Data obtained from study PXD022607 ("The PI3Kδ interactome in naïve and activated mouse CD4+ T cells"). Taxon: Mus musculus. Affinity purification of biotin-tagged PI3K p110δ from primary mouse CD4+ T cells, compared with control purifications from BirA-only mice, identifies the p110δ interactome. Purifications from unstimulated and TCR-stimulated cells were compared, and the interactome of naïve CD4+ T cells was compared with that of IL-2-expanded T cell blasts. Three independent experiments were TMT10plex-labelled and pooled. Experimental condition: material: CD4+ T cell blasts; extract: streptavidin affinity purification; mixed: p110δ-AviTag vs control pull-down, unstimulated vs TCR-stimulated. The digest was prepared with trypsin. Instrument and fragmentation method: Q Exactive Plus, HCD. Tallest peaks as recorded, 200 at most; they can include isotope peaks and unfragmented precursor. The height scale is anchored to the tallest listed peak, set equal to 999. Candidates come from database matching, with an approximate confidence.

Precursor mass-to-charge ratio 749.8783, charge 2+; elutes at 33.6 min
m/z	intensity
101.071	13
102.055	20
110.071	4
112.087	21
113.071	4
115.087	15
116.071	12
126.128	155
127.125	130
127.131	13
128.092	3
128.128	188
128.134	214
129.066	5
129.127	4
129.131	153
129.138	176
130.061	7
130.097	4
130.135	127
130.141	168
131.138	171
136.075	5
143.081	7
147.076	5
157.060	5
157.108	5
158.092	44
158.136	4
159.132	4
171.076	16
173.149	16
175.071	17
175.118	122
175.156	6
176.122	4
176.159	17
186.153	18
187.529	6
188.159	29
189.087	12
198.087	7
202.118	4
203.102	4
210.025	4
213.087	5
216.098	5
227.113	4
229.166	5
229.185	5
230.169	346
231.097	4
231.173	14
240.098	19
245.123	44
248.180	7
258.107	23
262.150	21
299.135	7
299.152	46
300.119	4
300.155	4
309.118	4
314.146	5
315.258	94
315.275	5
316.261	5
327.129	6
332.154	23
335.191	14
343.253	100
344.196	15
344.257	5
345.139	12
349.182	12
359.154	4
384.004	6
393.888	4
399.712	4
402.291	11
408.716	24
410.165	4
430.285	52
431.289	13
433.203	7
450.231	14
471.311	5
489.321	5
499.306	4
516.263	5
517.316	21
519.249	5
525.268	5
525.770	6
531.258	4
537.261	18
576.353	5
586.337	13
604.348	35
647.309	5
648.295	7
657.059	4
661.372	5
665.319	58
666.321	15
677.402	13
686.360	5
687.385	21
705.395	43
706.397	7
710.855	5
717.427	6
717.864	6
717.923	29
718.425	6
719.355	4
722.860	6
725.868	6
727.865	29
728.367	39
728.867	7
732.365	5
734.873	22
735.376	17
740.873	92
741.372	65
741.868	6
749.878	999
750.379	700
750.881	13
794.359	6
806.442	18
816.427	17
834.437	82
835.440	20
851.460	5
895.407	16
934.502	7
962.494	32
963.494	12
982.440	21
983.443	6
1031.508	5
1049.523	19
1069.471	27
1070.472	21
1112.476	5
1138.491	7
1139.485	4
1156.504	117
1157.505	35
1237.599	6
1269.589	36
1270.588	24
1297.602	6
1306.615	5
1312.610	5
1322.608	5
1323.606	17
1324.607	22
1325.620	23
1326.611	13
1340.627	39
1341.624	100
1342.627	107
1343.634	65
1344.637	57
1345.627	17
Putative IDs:
#1 [+229.1629]-LSSSTEQSTSSR (prob. 99%)
Modifications: a TMT 6/10/11-plex tag on the N-terminus | Intensity explained: 82% | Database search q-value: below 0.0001 | Species: Mus musculus | Neutral mass: 1497.742 Da | Order not fixed by the main ion series: none
Ions assigned:
m/z 101.071: immonium Q
m/z 102.055: immonium E
m/z 112.087: immonium R-NH3
m/z 126.128: tag reporter
m/z 127.125: tag reporter
m/z 127.131: tag reporter
m/z 128.128: tag reporter
m/z 128.134: tag reporter
m/z 129.127: tag reporter
m/z 129.131: tag reporter
m/z 129.138: tag reporter
m/z 130.135: tag reporter
m/z 130.141: tag reporter
m/z 131.138: tag reporter
m/z 147.076: internal SS-CO
m/z 157.060: internal SS-H2O
m/z 157.108: y1-H2O
m/z 158.092: y1-NH3
m/z 171.076: internal ST-H2O
m/z 175.071: internal SS
m/z 175.118: y1
m/z 176.122: y1 13C
m/z 189.087: internal ST
m/z 198.087: internal QS-H2O
m/z 203.102: internal TE-CO
m/z 213.087: internal TE-H2O
m/z 216.098: internal QS
m/z 230.169: cleaved tag
m/z 231.097: internal TE
m/z 231.173: cleaved tag 13C
m/z 240.098: internal EQ-H2O
m/z 245.123: y2-NH3
m/z 258.107: internal EQ
m/z 262.150: y2
m/z 315.258: a1
m/z 316.261: a1 13C
m/z 327.129: internal EQS-H2O
m/z 332.154: y3-NH3
m/z 343.253: b1
m/z 344.257: b1 13C
m/z 345.139: internal EQS
m/z 349.182: y3
m/z 359.154: internal TEQ
m/z 402.291: a2
m/z 430.285: b2
m/z 431.289: b2 13C
m/z 433.203: y4-NH3
m/z 450.231: y4
m/z 489.321: a3
m/z 499.306: b3-H2O
m/z 517.316: b3
m/z 519.249: y5-H2O
m/z 537.261: y5
m/z 576.353: a4
m/z 586.337: b4-H2O
m/z 604.348: b4
m/z 647.309: y6-H2O
m/z 648.295: y6-NH3
m/z 665.319: y6
m/z 666.321: y6 13C
m/z 677.402: a5
m/z 687.385: b5-H2O
m/z 705.395: b5
m/z 706.397: b5 13C
m/z 740.873: p-H2O++
m/z 741.372: p-H2O++ 13C
m/z 741.868: p-H2O++ 13C2
m/z 749.878: p++
m/z 750.379: p++ 13C
m/z 750.881: p++ 13C2
m/z 794.359: y7
m/z 806.442: a6
m/z 816.427: b6-H2O
m/z 834.437: b6
m/z 835.440: b6 13C
m/z 895.407: y8
m/z 934.502: a7
m/z 962.494: b7
m/z 963.494: b7 13C
m/z 982.440: y9
m/z 983.443: y9 13C
m/z 1031.508: b8-H2O
m/z 1049.523: b8
m/z 1069.471: y10
m/z 1070.472: y10 13C
m/z 1138.491: y11-H2O
m/z 1139.485: y11-H2O 13C
m/z 1156.504: y11
m/z 1157.505: y11 13C
m/z 1237.599: b10